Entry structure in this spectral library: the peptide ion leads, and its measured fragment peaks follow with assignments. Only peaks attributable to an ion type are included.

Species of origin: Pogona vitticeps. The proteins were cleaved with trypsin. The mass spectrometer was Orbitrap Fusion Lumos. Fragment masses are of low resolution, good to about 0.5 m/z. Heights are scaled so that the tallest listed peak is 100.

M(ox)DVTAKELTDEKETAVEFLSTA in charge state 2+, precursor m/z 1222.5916
791.5 70 b7
904.6 83 b8
1005.6 68 b9
1120.6 90 b10
1249.7 100 b11
1778.0 64 b16
ID confidence: 99%

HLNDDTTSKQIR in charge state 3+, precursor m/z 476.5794
175.1 5 y1
223.2 8 a2
251.2 10 b2
416.3 12 y3
417.4 15 y7^2
433.9 13 b8-H2O^2
470.7 18 prec-H2O^3
480.3 8 b4
544.4 13 y4
578.4 100 b5-NH3
589.5 17 y10^2
595.3 18 b5
631.4 23 y5
646.1 16 y11^2
678.3 8 b6-H2O
696.4 7 b6
732.5 12 y6
815.5 5 y7-H2O
ID confidence: 99%

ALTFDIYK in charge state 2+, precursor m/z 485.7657
157.2 37 a2
185.2 14 b2
286.2 3 b3
292.2 2 y2-H2O
310.3 17 y2
423.3 9 y3
441.5 10 y7-H2O^2
476.7 9 prec-H2O^2
530.3 3 b5-H2O
538.3 15 y4
643.4 4 b6-H2O
685.4 25 y5
768.5 4 y6-H2O
786.4 100 y6
796.4 11 a7
881.5 4 y7-H2O
899.5 6 y7
ID confidence: 99%

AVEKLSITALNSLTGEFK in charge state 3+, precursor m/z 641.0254
171.3 7 b2
294.3 13 y2
428.5 4 b4
448.4 11 b9-H2O^2 or y8^2
457.5 6 b9^2
480.3 15 y4
523.5 5 b5-H2O
541.4 9 b5
581.4 40 y5
600.5 4 a6
605.6 9 b12-H2O^2
610.5 6 b6-H2O
614.6 11 b12^2
628.4 12 b6
694.5 28 y6
713.5 8 a7
723.5 9 b7-H2O
763.4 9 y7-H2O
781.5 49 y7
811.5 5 y15^2
824.6 19 b8-H2O
842.5 16 b8
877.5 32 y8-H2O
878.4 15 y8-H2O isotope
895.5 100 y8
913.6 47 b9
991.6 15 y9-NH3
1008.6 24 y9
1026.6 12 b10
1062.6 8 y10-NH3
1079.6 10 y10
1180.6 5 y11
ID confidence: 99%